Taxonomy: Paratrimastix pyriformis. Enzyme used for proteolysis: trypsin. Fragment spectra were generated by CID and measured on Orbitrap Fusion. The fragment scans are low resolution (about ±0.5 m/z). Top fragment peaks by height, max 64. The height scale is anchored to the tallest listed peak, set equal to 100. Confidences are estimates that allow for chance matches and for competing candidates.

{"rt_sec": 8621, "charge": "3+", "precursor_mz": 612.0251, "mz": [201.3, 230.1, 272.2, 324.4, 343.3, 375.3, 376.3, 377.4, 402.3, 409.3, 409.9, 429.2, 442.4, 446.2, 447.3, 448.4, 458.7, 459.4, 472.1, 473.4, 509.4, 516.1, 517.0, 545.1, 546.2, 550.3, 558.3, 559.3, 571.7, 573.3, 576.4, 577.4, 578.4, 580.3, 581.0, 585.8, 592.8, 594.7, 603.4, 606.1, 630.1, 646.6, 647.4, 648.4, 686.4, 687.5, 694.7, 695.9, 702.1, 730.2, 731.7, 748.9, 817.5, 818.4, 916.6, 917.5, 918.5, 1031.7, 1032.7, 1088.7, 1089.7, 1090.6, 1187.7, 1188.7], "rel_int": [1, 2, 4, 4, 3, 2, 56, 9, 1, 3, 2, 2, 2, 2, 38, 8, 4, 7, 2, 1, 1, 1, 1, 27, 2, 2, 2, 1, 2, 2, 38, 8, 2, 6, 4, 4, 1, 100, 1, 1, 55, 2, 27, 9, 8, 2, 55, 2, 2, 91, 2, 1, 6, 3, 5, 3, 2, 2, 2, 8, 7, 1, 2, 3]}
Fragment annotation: 594.7 [b9++], 730.2 [b12++], 376.3 [y1+], 694.7 [b11++], 630.1 [b10++], 576.4 [y3+], 447.3 [y2+], 647.4 [y4+], 545.1 [b8++], 377.4 [y1+ isotope], 648.4 [y4+ isotope], 1088.7 [b8+], 577.4 [y3+ isotope], 448.4 [y2+ isotope], 1089.7 [b8+ isotope], 817.5 [b5+], 916.6 [b6+], 458.7 [b6++], 324.4 [y4++], 818.4 [b5+ isotope], 917.5 [b6+ isotope], 343.3 [b1+], 1187.7 [b9+], 558.3 [y3-H2O+]
Best match: [TMT6plex]-LVMIMVDGVAEAK[TMT6plex] [99%]
Modifications: a TMT 6/10/11-plex tag on the N-terminus and a TMT 6/10/11-plex tag on K13; Formula: C76[13C]8H146N16[15N]2O22S2; Theoretical neutral mass: 1833.0510 Da; Bond coverage: 8 of 12; Source protein: Coiled-coil domain-containing protein 47 (PAPYR_8039, A0ABQ8UEV3); Protein positions: 351-363; Protein's organism: Paratrimastix pyriformis; Precursor neutral mass: 1833.053 Da; Stretches of unproven order: V2-M5, D7-G8